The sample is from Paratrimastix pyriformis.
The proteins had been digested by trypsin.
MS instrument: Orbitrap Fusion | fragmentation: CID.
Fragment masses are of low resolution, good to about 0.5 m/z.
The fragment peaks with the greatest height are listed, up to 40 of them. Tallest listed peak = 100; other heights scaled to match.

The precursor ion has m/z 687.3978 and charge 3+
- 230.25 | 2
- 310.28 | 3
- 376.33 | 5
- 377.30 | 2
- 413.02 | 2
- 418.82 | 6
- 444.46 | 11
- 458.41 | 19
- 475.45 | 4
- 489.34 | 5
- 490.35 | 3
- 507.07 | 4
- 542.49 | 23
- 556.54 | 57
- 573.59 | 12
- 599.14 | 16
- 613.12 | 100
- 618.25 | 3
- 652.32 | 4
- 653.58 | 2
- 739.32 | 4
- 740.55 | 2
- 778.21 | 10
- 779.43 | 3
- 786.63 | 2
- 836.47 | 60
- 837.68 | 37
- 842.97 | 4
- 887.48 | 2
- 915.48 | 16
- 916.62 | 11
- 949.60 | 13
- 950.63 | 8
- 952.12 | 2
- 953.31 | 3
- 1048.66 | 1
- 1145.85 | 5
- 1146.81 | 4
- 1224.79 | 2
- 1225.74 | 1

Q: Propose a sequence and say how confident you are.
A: [+229.1629]-FIQC[+57.0215]HPVLPSYLK[+229.1629]
Estimated confidence: 0.99
Alternatives: n/a

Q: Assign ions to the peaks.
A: 376.33 -> y1; 489.34 -> y2; 739.32 -> y4; 836.47 -> y5; 418.82 -> y5^2; 949.60 -> y6; 475.45 -> y6^2; 1048.66 -> y7; 1145.85 -> y8; 573.59 -> y8^2; 618.25 -> b3; 915.48 -> b5; 458.41 -> b5^2; 507.07 -> b6^2; 556.54 -> b7^2; 1224.79 -> b8; 613.12 -> b8^2; 778.21 -> b4 or b11-NH3^2; 916.62 -> b5 iso1; 950.63 -> y6 iso1; 1146.81 -> y8 iso1; 1225.74 -> b8 iso1